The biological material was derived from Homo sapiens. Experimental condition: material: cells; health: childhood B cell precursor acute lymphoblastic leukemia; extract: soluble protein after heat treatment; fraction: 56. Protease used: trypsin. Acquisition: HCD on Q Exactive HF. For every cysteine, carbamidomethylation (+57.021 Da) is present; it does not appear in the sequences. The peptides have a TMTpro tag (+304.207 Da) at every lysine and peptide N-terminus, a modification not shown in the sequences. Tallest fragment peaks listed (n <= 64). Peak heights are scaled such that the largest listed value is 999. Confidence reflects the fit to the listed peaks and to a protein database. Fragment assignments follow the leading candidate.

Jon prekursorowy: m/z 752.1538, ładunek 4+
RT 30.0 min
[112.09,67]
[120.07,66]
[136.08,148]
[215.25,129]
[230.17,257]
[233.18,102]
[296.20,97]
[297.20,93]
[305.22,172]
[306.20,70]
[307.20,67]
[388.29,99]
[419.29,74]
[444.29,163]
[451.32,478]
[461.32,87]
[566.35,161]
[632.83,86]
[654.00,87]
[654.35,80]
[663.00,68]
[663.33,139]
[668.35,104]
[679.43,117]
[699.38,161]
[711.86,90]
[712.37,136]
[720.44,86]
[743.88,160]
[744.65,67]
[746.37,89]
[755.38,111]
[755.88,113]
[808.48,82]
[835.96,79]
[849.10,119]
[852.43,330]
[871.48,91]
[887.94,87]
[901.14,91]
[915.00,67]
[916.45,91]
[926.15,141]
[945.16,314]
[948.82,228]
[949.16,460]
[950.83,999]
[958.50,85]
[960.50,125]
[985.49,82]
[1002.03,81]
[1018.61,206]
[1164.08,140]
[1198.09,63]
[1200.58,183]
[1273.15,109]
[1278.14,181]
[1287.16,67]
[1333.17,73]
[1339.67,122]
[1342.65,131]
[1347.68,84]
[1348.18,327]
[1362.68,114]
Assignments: y1 +K (451.32); y2 +D (566.35); y3 +L (679.43); y4 +E (808.48); y6 +PI (1018.61); b1 +R (461.32); b10(2+) (632.83); b11(2+) +A (668.35); b12(2+) +S (711.86); b13(2+) +S (755.38); b17(3+) (663.00); b13-H2O(2+) (746.37); b17-NH3(2+) (985.49); imm R-NH3 (112.09); imm Y (136.08); whole tag (305.22); b17(3+) 13C (663.33); b12(2+) 13C (712.37); b13(2+) 13C (755.88)
Possible peptides:
- RPPSSSSSSSASSYTGRPIELDK isolated at M+1 | 55%
Neutral mass: 3004.586 Da (M+1 peak)